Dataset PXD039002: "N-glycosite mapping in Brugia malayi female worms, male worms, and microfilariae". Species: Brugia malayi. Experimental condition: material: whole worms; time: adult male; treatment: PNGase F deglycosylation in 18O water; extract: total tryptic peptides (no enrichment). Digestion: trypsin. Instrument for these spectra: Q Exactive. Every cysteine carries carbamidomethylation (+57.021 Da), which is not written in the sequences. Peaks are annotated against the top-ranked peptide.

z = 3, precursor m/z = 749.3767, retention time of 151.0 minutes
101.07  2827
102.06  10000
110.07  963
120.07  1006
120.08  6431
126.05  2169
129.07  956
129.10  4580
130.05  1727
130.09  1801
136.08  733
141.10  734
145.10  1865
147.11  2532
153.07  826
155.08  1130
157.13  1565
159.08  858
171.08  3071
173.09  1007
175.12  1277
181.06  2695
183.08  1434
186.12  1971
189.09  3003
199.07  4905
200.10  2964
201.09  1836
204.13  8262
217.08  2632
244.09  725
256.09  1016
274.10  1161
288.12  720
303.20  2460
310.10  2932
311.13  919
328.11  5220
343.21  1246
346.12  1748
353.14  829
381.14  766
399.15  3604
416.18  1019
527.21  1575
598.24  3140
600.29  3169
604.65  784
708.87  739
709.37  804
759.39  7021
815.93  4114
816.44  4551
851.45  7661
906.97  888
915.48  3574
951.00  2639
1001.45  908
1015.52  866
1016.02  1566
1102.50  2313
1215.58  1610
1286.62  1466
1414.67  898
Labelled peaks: 147.11 [y1] | 204.13 [y2] | 303.20 [y3] | 708.87 [y12^2] | 759.39 [y13^2] | 815.93 [y14^2] | 851.45 [y15^2] | 915.48 [y16^2] | 951.00 [y17^2] | 1015.52 [y18^2] | 217.08 [b2] | 346.12 [b3] | 129.10 [y1-H2O] | 130.09 [y1-NH3] | 186.12 [y2-H2O] | 906.97 [y16-NH3^2] | 199.07 [b2-H2O] | 328.11 [b3-H2O] | 399.15 [b4-H2O] | 527.21 [b5-H2O] | 598.24 [b6-H2O] | 102.06 [a1] | 189.09 [a2] | 173.09 [int EA-CO] | 183.08 [int EA-H2O] | 200.10 [int AQ] | 201.09 [int EA] | 244.09 [int QD] | 288.12 [int SEA] | 416.18 [int SEAQ] | 101.07 [imm. Q] | 709.37 [y12^2 M+1] | 816.44 [y14^2 M+1] | 1016.02 [y18^2 M+1]
Best match: ESEAQAITTRLEEEQDLVGK
Conf.: 99%
Modifications: none
Error: +0.4 ppm
Share of listed intensity explained: 68%
Backbone bonds with an ion: 10 of 19
Neutral mass: 2245.108 Da
Residues whose order the peaks leave open: E1-S2, T9-L17